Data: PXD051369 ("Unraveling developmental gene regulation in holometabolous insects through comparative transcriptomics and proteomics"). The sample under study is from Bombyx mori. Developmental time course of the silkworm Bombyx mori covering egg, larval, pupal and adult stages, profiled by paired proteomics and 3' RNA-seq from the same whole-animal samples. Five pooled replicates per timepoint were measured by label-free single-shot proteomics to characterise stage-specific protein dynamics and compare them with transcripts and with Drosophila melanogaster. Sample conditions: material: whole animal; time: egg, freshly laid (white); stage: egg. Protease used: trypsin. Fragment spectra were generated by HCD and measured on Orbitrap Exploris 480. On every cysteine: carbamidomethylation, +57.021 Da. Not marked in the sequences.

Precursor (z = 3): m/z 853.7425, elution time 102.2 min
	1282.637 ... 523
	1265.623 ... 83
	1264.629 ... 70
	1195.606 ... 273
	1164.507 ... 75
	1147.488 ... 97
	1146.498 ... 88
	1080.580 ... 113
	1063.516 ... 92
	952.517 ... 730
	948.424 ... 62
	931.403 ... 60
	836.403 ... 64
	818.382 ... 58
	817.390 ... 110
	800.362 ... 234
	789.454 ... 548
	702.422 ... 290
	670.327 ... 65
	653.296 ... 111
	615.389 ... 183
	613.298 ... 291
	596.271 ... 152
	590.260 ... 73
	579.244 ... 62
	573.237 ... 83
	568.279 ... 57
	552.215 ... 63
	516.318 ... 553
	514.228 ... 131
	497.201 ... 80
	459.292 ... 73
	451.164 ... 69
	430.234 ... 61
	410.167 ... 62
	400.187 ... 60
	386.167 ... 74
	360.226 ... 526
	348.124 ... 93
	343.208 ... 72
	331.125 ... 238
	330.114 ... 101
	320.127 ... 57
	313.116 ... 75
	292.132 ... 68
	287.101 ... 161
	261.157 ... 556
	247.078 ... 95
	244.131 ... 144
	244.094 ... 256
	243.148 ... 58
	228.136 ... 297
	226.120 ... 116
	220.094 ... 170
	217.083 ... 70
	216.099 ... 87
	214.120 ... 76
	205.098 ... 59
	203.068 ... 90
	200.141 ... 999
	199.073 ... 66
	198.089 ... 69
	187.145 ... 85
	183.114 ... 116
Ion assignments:
199.073 → internal DT-18
200.141 → a2
203.068 → internal SN(deam)
205.098 → internal GF
214.120 → internal NV
216.099 → internal N(deam)Q-28
217.083 → internal DT
228.136 → b2
243.148 → y2-18
244.094 → internal N(deam)Q
244.131 → y2-17
247.078 → internal MD
261.157 → y2
287.101 → internal DGN
292.132 → internal QY
313.116 → internal SN(deam)Q-18
330.114 → internal MDT-18
331.125 → internal SN(deam)Q
348.124 → internal MDT
360.226 → y3
386.167 → internal DGNV
400.187 → b4
451.164 → internal GFMD
459.292 → y4
497.201 → b5-17
514.228 → b5
516.318 → y5
596.271 → b6-17
613.298 → b6
615.389 → y6
653.296 → b7-17
670.327 → b7
702.422 → y7
789.454 → y8
800.362 → b8-17
817.390 → b8
931.403 → b9-17
948.424 → b9
952.517 → y9
1080.580 → y10
1146.498 → b11-18
1147.488 → b11-17
1164.507 → b11
1195.606 → y11
1264.629 → y12-18
1265.623 → y12-17
1282.637 → y12
Candidate sequences: {"NIDGNVGFMDTLSN(deam)QYSSVGVVNK": 0.95}
PTMs: deamidation on N14
Molecular formula: C109H171N29O40S
Precursor error: +3.8 ppm
Matched intensity: 87%
Bond coverage: 19 of 23
Measured neutral mass: 2558.206 Da
Residues the ladder does not order: N1-I2, D3-G4, D10-T11, N23-K24